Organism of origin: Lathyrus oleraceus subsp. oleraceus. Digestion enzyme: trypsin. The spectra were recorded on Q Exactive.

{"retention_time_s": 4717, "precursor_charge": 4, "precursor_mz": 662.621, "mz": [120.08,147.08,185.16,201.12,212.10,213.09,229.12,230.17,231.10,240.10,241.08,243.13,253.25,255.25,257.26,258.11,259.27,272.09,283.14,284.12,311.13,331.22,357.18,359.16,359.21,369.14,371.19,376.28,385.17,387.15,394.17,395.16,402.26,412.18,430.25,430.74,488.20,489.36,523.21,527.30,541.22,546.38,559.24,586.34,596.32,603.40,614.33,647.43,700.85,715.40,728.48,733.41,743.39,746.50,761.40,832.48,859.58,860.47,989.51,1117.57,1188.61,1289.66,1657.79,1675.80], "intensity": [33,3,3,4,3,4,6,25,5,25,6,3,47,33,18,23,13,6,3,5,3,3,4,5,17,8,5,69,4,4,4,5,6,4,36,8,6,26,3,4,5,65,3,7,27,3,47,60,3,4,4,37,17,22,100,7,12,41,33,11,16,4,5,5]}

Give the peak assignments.
120.08 is imm(F), 201.12 is internal VT, 213.09 is internal TE-H2O, 229.12 is internal VE, 230.17 is whole tag, 231.10 is internal TE, 240.10 is internal EQ-H2O, 243.13 is internal EI, 258.11 is internal EQ, 331.22 is a1, 357.18 is internal VEQ, 359.16 is internal TEQ, 359.21 is b1, 369.14 is internal EQE-H2O, 371.19 is internal QEI, 376.28 is y1, 387.15 is internal EQE, 402.26 is a2, 430.25 is b2, 488.20 is internal TEQE, 489.36 is y2, 527.30 is b3, 546.38 is y3, 586.34 is a4, 596.32 is b4-H2O, 614.33 is b4, 647.43 is y4, 728.48 is y5-H2O, 733.41 is a5, 743.39 is b5-H2O, 746.50 is y5, 761.40 is b5, 832.48 is a6, 859.58 is y6, 860.47 is b6, 989.51 is b7, 1117.57 is b8, 1188.61 is b9, 1289.66 is b10, 1657.79 is b13-H2O, 1675.80 is b13

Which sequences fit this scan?
(tmt)-EAPSFVEQATEQEILVTGIK(tmt) - 0.99

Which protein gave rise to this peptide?
ATP synthase subunit beta (KIW84_065960, A0A9D4WEE2, Pisum sativum), residues 208 to 227.